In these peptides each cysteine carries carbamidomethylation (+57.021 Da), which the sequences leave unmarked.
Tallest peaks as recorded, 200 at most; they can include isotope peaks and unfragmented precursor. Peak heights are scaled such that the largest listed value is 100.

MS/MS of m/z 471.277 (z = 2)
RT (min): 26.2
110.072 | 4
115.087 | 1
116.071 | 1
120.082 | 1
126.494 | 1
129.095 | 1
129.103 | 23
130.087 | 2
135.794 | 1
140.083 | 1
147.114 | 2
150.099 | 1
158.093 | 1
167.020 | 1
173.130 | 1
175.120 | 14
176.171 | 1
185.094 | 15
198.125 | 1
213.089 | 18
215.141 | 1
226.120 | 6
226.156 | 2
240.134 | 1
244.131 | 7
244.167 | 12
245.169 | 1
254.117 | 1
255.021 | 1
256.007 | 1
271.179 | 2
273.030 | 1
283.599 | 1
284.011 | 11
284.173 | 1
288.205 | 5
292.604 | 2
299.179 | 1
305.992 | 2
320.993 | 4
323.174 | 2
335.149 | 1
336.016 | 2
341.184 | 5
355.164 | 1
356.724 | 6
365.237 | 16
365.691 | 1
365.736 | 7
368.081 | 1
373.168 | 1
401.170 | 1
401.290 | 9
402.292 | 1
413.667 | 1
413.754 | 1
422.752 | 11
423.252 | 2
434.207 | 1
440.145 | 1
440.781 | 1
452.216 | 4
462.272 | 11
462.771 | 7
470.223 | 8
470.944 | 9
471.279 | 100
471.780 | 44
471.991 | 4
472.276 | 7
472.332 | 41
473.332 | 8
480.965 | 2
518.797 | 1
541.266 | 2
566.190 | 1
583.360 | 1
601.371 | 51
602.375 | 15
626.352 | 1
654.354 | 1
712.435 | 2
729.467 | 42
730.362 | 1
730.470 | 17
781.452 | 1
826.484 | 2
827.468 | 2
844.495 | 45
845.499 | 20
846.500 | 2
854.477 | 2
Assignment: PDKEAILR
Match confidence: almost certain, 99%
Also possible: none
Modifications: none
Formula: C41H72N12O13
Calculated monoisotopic mass: 940.5342 Da
Protein: Ubiquitin-associated domain-containing protein 1 (UBAC1, Q9BSL1)
Species: Homo sapiens
Measured neutral mass: 940.539 Da
Stretches of unproven order: E4-A5
Explained peaks: y1-NH3 (158.09), y1 (175.12), a2 (185.09), b2 (213.09), DK internal (244.13), y2-NH3 (271.18), y2 (288.21), b3-H2O (323.17), b3 (341.18), y6-NH3²⁺ (356.72), y6²⁺ (365.24), y6²⁺ isotope (365.74), y3 (401.29), y3 isotope (402.29), y7²⁺ (422.75), y7²⁺ isotope (423.25), b4-H2O (452.22), precursor-H2O²⁺ (462.27), precursor-H2O²⁺ isotope (462.77), precursor²⁺ (471.28), precursor²⁺ isotope (471.78), b5 (541.27), y5-H2O (583.36), y5 (601.37), y5 isotope (602.38), a6 (626.35), b6 (654.35), y6-NH3 (712.44), y6 (729.47), y6 isotope (730.47), y7-H2O (826.48), y7-NH3 (827.47), y7 (844.50), y7 isotope (845.50), y7 2nd isotope (846.50)

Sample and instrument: The analysed material came from Homo sapiens. Fragmented using HCD.